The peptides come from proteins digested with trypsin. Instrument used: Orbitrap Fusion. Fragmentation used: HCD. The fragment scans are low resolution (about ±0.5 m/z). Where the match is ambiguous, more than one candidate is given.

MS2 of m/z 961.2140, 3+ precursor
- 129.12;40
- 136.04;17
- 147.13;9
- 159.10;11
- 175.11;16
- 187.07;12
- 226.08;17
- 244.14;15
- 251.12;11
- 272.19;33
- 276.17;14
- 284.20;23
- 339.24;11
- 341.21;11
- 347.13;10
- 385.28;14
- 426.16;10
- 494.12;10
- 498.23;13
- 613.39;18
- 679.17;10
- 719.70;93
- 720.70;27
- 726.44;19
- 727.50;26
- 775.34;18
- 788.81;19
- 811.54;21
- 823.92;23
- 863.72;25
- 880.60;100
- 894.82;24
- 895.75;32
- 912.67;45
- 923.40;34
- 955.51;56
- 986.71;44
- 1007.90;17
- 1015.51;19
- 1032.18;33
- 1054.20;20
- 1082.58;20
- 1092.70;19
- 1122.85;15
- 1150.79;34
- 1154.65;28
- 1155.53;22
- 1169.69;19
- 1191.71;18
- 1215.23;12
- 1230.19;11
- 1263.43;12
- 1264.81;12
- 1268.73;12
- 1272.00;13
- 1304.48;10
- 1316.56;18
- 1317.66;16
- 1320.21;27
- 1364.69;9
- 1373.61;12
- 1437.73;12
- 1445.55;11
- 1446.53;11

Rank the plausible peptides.
DKPLKDVIIVDSGKIEVEKPFAIAKE
Confidence: 99%
Runners-up: none

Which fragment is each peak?
880.60 -> y24+++ or y16++ | 955.51 -> parent-H2O+++ | 912.67 -> b25+++ | 986.71 -> y18++ | 1150.79 -> y21++ | 1320.21 -> y24++ | 823.92 -> y15++ | 811.54 -> b15++ | 1054.20 -> b19++ | 1015.51 -> y9-NH3+ | 775.34 -> y7+ | 226.08 -> b2-H2O+ | 244.14 -> b2+ | 276.17 -> y2+ | 1373.61 -> y12+ | 341.21 -> b3+ | 347.13 -> y3+

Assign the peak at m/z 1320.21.
The peak at m/z 1320.21 is the ion y24++, which here means the last 24 residues (PLKDVIIVDSGKIEVEKPFAIAKE), charge 2+.

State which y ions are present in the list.
y2, y3, y7, y12, y15, y18, y21 and y24.

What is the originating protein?
Peptidyl-prolyl cis-trans isomerase B (Ppib, P24369), residues 191 to 216.